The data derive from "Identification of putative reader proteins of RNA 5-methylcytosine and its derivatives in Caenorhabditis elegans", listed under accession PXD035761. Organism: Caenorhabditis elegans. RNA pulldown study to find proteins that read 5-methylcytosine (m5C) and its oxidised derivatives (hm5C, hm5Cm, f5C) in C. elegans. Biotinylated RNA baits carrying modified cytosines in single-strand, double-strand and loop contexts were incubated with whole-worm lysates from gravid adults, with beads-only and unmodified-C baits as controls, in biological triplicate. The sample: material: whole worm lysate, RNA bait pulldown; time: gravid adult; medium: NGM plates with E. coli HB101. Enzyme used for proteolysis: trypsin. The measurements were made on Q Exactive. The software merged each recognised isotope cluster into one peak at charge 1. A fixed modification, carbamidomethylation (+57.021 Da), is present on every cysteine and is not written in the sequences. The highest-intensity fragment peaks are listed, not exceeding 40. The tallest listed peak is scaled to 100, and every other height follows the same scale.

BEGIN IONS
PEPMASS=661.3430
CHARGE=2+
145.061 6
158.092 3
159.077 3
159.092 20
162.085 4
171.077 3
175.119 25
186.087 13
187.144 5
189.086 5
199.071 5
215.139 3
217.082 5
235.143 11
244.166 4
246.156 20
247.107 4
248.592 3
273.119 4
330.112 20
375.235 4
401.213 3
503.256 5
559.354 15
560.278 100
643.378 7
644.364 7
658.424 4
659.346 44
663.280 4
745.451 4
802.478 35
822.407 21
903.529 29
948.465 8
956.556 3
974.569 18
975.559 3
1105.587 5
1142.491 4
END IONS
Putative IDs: {"ESMATGSVAITVR": "99%"}
PTMs: none
Chemical formula: C54H96N16O20S
Calculated mass: 1320.6708 Da
Matched intensity: 37%
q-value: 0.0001
Source protein: DNA replication licensing factor MCM2 (mcm-2, Q9XXI9)
Observed mass: 1320.671 Da
Fragment annotation:
m/z 158.092: y1-NH3
m/z 175.119: y1
m/z 189.086: a2
m/z 199.071: b2-H2O
m/z 217.082: b2
m/z 330.112: b3-H2O
m/z 375.235: y3
m/z 559.354: y5
m/z 658.424: y6
m/z 745.451: y7
m/z 802.478: y8
m/z 903.529: y9
m/z 956.556: y10-H2O
m/z 974.569: y10
m/z 1105.587: y11